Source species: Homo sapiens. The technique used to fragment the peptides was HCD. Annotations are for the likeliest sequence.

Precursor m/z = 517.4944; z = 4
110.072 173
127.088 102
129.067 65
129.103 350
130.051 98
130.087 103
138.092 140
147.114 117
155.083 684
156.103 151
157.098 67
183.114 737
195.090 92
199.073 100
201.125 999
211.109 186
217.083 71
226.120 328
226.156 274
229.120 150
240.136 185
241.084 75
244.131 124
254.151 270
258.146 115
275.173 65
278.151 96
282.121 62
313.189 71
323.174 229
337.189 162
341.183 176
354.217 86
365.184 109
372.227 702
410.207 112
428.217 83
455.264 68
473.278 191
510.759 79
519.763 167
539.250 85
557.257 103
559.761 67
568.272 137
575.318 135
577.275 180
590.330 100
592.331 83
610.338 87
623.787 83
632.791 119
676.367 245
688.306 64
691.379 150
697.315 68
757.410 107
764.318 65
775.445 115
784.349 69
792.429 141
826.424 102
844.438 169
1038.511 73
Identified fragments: 110.072 = imm H, 127.088 = internal PG-CO, 129.103 = y1-H2O, 130.087 = y1-NH3, 138.092 = y2++, 147.114 = y1, 155.083 = internal PG, 157.098 = internal GV, 195.090 = internal GH, 199.073 = internal SE-H2O, 201.125 = a2, 211.109 = b2-H2O, 217.083 = internal SE, 226.120 = internal PQ, 229.120 = b2, 244.131 = internal GVS, 254.151 = internal VPG, 258.146 = y2-NH3, 275.173 = y2, 282.121 = internal GHS, 341.183 = internal PGVS, 354.217 = y3-H2O, 365.184 = b4-H2O, 372.227 = y3, 428.217 = internal PGVSS, 455.264 = y4-H2O, 473.278 = y4, 510.759 = y9-H2O++, 519.763 = y9++, 557.257 = internal PGVSSE, 568.272 = y10-H2O++, 577.275 = y10++, 610.338 = y5, 632.791 = y11-H2O++, 697.315 = y12-H2O++, 757.410 = y6, 784.349 = y14-H2O++, 826.424 = y7-H2O, 844.438 = y7, 1038.511 = y9
Top hit: EVPGVSSEEN[Deamidated]GHSFHTPQK (0.99)
PTMs: deamidation on N10
Formula: C88H131N25O33
Error: +6.9 ppm
Intensity explained: 67%
Protein: HBS1-like protein (HBS1L, Q9Y450)
Protein positions: 177-195
Observed mass: 2065.948 Da